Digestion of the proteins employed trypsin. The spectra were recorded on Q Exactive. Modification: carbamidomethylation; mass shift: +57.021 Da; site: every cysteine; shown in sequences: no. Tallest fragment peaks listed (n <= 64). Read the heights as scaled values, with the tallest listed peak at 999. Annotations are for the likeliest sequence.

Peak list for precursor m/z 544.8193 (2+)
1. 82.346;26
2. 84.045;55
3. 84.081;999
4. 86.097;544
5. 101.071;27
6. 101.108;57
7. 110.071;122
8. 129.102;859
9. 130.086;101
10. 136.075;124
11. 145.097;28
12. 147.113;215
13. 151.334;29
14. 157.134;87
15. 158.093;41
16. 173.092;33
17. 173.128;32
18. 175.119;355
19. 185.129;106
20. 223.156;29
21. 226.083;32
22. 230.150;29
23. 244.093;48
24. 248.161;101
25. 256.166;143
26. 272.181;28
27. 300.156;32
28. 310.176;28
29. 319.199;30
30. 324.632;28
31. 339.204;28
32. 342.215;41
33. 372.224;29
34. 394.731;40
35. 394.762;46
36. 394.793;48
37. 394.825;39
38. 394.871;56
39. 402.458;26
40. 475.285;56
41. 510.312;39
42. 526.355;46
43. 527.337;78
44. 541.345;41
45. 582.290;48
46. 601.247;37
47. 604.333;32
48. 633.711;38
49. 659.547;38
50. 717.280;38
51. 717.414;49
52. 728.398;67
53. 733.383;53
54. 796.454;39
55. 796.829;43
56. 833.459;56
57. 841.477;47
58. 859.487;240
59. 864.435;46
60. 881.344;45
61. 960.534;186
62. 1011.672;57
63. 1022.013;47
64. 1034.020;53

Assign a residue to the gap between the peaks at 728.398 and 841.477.
With a residue mass of 113.084, leucine or isoleucine (L/I) matches the gap of 113.079.

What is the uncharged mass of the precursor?
That works out to 1087.624 Da: (m/z − 1.00728) × 2.

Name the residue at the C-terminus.
Lysine [K].

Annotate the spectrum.
147.113  y1 +K
248.161  y2 +T
475.285  y4 +NI
604.333  y5 +E
717.414  y6 +I
394.731  y7(2+) +A
859.487  y8 +A
960.534  y9 +T
230.150  b2 +KT
372.224  b4 +AA
728.398  b7 +IEN
841.477  b8 +I
129.102  y1-H2O
130.086  y1-NH3
101.108  a1
256.166  internal AAI
84.045  imm. E-H2O
84.081  imm. K-NH3
86.097  imm. L/I

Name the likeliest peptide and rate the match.
KTAAIENITK (prob. 99%)

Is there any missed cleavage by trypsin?
1, C-terminal to K1.